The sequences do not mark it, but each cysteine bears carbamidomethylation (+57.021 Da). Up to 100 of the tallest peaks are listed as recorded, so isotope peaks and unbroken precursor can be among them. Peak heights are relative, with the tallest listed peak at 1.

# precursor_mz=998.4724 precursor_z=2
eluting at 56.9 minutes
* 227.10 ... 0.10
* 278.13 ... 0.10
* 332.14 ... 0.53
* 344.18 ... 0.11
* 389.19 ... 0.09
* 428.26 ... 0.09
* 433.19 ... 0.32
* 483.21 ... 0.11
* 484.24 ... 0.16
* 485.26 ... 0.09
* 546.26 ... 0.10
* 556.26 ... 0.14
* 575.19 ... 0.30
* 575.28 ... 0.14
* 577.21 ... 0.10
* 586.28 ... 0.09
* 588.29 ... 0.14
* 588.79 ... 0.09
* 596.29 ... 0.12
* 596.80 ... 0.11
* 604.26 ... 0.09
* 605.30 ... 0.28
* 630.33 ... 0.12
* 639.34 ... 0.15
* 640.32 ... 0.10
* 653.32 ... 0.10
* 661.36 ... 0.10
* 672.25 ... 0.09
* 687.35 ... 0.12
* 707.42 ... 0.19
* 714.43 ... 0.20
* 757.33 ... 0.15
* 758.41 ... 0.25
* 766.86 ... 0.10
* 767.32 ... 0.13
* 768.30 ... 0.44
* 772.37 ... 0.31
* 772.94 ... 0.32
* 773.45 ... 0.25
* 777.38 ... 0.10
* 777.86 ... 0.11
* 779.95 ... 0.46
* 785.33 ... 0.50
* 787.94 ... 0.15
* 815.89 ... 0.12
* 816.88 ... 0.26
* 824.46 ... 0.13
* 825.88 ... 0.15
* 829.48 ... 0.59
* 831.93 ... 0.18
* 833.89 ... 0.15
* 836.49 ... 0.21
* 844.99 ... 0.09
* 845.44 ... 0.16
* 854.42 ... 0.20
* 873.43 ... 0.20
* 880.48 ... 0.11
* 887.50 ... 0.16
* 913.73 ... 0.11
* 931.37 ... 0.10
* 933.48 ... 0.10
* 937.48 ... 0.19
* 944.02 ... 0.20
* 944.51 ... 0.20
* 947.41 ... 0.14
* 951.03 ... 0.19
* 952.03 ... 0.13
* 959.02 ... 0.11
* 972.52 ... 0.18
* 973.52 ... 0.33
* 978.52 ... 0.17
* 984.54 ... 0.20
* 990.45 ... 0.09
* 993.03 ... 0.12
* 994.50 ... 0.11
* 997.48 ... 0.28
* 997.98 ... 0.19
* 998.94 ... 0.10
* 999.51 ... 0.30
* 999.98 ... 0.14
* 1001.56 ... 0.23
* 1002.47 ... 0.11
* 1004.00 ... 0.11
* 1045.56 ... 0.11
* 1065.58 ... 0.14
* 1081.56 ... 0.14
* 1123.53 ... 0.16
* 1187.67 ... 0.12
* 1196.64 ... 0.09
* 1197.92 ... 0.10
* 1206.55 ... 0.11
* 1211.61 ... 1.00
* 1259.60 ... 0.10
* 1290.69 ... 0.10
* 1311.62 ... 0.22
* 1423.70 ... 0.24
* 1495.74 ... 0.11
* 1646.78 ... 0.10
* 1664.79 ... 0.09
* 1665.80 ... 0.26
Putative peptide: EEDNSPIPLQTPEITPES (90%)
Modified residues: none
Calculated mass: 1994.9320 Da
Share of listed intensity explained: 25%
Bonds covered: 7 of 17
Assigned peaks:
* 332.14 = y3 +PES
* 433.19 = y4 +T
* 772.37 = y7 +PEI
* 873.43 = y8 +T
* 1211.61 = y11 +PLQ
* 575.19 = b5
* 672.25 = b6 +P
* 785.33 = b7 +I
* 1123.53 = b10 +PLQ
* 1664.79 = b15
* 767.32 = b7-18
* 768.30 = b7-17
* 1206.55 = b11-18
* 1646.78 = b15-18
* 757.33 = a7
* 344.18 = internal EIT

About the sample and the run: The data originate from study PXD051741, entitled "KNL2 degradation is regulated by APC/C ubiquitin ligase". The sample is from Arabidopsis thaliana. Sample details: extract: IgG bead affinity purification, in-gel tryptic digest. Peptides were produced with trypsin as the protease. Spectra from maXis.